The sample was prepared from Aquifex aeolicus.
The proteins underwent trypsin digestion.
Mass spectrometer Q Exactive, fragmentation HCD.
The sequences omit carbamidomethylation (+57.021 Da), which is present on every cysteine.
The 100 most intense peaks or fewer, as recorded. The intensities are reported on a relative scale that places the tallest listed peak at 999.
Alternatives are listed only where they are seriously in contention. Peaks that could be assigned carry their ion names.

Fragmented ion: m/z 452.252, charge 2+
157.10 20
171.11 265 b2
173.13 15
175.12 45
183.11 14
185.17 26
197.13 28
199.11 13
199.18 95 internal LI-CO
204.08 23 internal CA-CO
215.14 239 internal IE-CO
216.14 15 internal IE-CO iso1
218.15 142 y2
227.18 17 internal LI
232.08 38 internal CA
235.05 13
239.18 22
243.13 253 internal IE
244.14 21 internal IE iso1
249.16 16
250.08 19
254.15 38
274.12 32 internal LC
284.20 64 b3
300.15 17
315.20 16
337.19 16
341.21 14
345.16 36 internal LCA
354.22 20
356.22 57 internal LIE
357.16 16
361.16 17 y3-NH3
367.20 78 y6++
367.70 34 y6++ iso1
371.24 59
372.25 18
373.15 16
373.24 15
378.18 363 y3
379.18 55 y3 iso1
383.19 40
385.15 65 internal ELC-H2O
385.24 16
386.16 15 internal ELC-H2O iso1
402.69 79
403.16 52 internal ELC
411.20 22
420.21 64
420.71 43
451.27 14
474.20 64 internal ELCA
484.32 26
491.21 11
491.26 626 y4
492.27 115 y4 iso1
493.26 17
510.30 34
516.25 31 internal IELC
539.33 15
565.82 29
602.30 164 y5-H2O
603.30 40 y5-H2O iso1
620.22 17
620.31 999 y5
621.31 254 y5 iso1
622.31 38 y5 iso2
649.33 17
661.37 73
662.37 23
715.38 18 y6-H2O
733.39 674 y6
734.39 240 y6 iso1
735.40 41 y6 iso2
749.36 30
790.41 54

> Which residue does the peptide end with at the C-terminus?
Lysine (K).

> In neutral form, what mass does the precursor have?
The m/z less the proton mass (1.00728), all multiplied by 2, is 902.489 Da.

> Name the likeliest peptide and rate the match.
GLIELCAK (firm, 99%)

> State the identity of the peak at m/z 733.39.
For m/z 733.39, the assignment is y6: the last 6 residues (IELCAK), charge 1+.

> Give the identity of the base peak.
Peak m/z 620.31 -> y5: the last 5 residues (ELCAK), charge 1+.

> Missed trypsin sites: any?
It has none.

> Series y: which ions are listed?
y2, y3, y4, y5 and y6.